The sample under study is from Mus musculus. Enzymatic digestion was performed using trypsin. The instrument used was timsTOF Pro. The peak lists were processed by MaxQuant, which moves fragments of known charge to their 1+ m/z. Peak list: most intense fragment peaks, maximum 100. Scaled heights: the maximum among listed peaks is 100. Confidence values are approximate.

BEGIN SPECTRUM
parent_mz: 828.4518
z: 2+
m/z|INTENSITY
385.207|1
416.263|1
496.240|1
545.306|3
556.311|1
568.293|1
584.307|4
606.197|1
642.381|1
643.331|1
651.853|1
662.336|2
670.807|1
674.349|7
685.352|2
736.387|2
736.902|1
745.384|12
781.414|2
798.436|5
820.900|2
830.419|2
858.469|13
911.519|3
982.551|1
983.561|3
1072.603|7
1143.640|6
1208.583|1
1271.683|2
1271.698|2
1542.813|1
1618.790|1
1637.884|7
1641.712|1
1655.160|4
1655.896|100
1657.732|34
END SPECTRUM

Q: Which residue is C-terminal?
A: R = arginine.

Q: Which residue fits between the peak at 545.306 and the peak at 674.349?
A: The gap comes to 129.043. The residue that fits is glutamate (E), residue mass 129.043.

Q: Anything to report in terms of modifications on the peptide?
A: Yes. Modification(s): hydroxyisobutyrylation on K7.

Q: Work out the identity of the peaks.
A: parent (1655.896), y7 (858.469), y6 (745.384), y8 (1072.603), y5 (674.349), y9 (1143.640), b7 (798.436), b6 (584.307), y4 (545.306), b8 (911.519), y10 (1271.698), b7-17 (781.414), y12^2+ (736.387), b10^2+ (556.311), b9 (982.551), b4 (385.207), y3 (416.263), y13 (1542.813), b5-17 (496.240)

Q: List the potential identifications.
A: IAEAQAK[hydroxyisobutyryl]LAEEQLR
Match probability: 90%

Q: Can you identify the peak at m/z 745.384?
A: Identity of m/z 745.384: y6 - the last 6 residues (AEEQLR), charge 1+.